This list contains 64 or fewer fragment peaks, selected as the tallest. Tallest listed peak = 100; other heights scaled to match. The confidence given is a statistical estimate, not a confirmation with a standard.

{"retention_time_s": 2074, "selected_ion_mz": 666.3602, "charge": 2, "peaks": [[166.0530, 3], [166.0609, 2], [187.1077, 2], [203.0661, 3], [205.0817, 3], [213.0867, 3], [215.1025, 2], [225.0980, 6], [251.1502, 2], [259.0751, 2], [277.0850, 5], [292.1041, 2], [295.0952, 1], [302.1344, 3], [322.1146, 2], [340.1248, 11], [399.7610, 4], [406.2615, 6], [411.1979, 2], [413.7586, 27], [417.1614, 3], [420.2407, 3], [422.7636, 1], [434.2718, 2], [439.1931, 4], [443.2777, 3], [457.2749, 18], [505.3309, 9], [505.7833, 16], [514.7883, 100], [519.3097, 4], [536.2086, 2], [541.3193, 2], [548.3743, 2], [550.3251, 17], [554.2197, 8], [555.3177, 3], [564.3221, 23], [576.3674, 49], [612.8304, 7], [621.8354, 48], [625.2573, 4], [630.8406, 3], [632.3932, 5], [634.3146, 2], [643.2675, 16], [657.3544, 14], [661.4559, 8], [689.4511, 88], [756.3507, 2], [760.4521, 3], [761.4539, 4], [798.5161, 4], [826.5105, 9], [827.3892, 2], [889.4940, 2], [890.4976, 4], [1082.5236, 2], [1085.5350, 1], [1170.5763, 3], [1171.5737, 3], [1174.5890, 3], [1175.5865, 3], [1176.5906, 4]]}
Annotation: internal-DV-CO at 187.1077 | internal-SD at 203.0661 | y2 at 205.0817 | internal-DV at 215.1025 | internal-HS at 225.0980 | internal-IH at 251.1502 | internal-SDV at 302.1344 | internal-HSD-H2O at 322.1146 | internal-HSD at 340.1248 | b1 at 406.2615 | b5 2+ at 413.7586 | internal-SDVD at 417.1614 | internal-HSDV at 439.1931 | b6 2+ at 457.2749 | b2 at 505.3309 | b7-H2O 2+ at 505.7833 | b7 2+ at 514.7883 | a3 at 548.3743 | b8-H2O 2+ at 555.3177 | b8 2+ at 564.3221 | b3 at 576.3674 | b9-H2O 2+ at 612.8304 | b9 2+ at 621.8354 | y6-H2O at 625.2573 | y6 at 643.2675 | p-H2O 2+ at 657.3544 | a4 at 661.4559 | b4 at 689.4511 | y7 at 756.3507 | a5 at 798.5161 | b5 at 826.5105 | y8 at 827.3892
Top hit: (+304.21)-TVAIHSDVDA
Reliability: 99%
Modified residues: a TMTpro tag on the N-terminus
Monoisotopic mass: 1330.7053 Da
Precursor mass error: +0.4 ppm
Matched intensity: 82%
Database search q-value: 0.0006
Species: Mus musculus

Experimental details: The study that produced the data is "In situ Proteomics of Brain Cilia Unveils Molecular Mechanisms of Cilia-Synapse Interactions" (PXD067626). The origin of the sample is Mus musculus. Streptavidin bead enrichment of biotinylated proteins, on-bead trypsin digestion, TMTpro labelling, pooling, high-pH reversed-phase fractionation (6 or 12 fractions); nanoLC on Accucore C18 with FAIMS on Orbitrap Exploris 480 or Ascend, HCD MS2. The sample: extract: streptavidin-enriched biotinylated proteins; fraction: fraction 2. Enzyme used for proteolysis: trypsin. Fragment ions were generated by HCD.